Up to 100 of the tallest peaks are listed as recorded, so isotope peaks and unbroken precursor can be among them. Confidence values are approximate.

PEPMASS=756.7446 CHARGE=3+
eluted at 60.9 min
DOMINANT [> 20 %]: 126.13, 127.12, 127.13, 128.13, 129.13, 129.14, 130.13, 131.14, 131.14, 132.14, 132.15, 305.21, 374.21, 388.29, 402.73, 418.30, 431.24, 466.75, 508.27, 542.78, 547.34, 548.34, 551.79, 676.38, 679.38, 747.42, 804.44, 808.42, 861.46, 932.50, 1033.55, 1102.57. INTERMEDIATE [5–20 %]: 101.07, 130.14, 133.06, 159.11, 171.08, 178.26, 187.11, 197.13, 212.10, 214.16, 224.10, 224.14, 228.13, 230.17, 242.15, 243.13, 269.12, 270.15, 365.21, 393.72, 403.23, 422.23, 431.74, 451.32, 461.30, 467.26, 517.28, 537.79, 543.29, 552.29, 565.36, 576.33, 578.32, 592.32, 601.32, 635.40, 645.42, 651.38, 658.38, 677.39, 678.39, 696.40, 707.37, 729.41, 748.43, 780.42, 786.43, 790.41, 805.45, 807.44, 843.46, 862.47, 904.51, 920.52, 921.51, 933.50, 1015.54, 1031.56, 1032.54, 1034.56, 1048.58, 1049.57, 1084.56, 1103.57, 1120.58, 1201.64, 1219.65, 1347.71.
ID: not identified
Measured neutral mass: 2267.212 Da

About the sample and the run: Derived from Mus musculus. Sample conditions: material: heart. Digestion: trypsin. Setup: Orbitrap Fusion Lumos, HCD.